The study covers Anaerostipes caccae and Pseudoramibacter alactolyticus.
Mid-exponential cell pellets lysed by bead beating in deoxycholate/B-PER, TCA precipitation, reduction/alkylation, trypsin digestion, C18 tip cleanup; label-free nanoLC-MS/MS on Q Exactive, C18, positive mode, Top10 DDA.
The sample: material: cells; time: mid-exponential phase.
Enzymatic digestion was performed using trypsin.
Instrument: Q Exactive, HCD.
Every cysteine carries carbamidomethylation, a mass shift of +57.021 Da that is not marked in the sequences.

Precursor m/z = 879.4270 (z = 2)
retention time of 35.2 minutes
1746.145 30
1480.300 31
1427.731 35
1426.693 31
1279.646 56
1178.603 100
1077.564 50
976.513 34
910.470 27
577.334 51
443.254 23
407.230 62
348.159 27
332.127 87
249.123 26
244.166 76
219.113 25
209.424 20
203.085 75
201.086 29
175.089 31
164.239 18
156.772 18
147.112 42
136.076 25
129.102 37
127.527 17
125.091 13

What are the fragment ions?
1178.603 [y11] | 332.127 [b3] | 244.166 [y2] | 203.085 [b2] | 407.230 [y3] | 1279.646 [y12] | 577.334 [y5] | 1077.564 [y10] | 147.112 [y1] | 129.102 [y1-18] | 976.513 [y9] | 175.089 [a2] | 201.086 [AE internal] | 249.123 [FT internal] | 136.076 [imm Y]

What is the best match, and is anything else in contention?
- MAEFTTTEGNVGIYPK 0.99

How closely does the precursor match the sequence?
The calculated m/z equals 879.4244; accordingly, the error equals +3.0 ppm.

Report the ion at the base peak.
m/z 1178.603: y11, the last 11 residues (TTEGNVGIYPK), charge 1+.

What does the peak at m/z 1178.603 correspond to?
The signal at m/z 1178.603 is annotated y11: the last 11 residues (TTEGNVGIYPK), charge 1+.

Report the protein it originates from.
ATP synthase epsilon chain (atpC, B0MFM4, Anaerostipes caccae), residues 24 to 39.